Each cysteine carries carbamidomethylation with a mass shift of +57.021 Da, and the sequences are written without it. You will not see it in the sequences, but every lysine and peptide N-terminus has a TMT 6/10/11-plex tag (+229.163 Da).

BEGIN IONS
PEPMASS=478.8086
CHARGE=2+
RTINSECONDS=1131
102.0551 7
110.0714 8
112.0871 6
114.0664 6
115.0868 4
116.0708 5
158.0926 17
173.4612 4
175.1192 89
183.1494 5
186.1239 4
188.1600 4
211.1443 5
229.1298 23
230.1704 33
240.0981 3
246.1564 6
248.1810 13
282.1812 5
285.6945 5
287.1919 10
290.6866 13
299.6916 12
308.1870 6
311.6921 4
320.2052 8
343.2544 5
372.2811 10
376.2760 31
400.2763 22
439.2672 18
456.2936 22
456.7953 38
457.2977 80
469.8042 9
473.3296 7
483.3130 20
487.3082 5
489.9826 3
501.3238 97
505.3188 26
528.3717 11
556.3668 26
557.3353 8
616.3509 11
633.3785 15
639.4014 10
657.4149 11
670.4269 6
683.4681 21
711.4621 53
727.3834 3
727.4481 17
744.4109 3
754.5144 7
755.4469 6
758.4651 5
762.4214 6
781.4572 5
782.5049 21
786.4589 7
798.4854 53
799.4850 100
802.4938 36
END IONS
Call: GLTPLAR (high)
Precursor mass error: +0.9 ppm | Intensity explained: 43% | Bonds covered: 5 of 6 | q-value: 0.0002 | Species: Homo sapiens | Measured neutral mass: 955.603 Da
Assignments:
112.0871,imm R-17
158.0926,y(1)-17
175.1192,y(1)
229.1298,y(2)-17
230.1704,cleaved tag
246.1564,y(2)
282.1812,int(PLA)
287.1919,b(1)
372.2811,a(2)
400.2763,b(2)
439.2672,y(4)-17
456.2936,y(4)
469.8042,precursor-18(2+)
473.3296,a(3)
483.3130,b(3)-18
501.3238,b(3)
670.4269,y(6)
683.4681,a(5)
711.4621,b(5)
782.5049,b(6)

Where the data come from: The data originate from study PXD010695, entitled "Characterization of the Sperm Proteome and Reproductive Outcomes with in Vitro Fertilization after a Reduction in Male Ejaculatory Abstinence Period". Organism of origin: Homo sapiens. Recorded for this sample: material: sperm from semen; clinical group: normal. The sample was digested using trypsin. These are HCD spectra acquired on Orbitrap Fusion.